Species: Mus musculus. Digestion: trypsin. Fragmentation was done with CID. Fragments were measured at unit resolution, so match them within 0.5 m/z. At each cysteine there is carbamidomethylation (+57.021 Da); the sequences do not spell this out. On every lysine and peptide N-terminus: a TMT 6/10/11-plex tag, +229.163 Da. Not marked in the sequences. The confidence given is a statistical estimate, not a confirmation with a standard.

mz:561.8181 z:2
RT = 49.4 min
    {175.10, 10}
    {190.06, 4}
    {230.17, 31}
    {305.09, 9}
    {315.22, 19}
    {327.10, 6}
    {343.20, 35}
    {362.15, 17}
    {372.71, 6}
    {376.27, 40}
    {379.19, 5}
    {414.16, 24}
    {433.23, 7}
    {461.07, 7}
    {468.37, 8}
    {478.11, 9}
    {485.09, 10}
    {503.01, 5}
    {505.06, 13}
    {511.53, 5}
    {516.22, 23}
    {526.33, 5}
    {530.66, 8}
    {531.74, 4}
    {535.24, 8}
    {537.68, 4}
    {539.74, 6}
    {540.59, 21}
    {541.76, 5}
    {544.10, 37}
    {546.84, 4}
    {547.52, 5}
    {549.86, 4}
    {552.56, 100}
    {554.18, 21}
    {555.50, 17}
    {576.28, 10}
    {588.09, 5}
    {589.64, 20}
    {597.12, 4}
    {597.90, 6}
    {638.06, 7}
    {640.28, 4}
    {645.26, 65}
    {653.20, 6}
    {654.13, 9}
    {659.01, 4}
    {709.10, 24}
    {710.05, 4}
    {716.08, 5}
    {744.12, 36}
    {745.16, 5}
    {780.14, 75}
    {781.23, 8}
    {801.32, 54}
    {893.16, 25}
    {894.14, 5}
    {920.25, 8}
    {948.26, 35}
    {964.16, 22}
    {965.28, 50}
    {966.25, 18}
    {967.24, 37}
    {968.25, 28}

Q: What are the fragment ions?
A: y1 +R = 175.10 | y3 +GF = 379.19 | y4 +V = 478.11 | y5 +C = 638.06 | y6 +A = 709.10 | y7 +A = 780.14 | b1 +L = 343.20 | b2 +A = 414.16 | b3 +A = 485.09 | b4 +C = 645.26 | b5 +V = 744.12 | b6 +G = 801.32 | b7 +F = 948.26 | y2-NH3 = 305.09 | y3-NH3 = 362.15 | y4-NH3 = 461.07 | a1 = 315.22 | parent-H2O++ = 552.56 | y6 isotope = 710.05 | b5 isotope = 745.16 | y7 isotope = 781.23

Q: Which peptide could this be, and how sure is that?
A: LAACVGFR
Match confidence: secure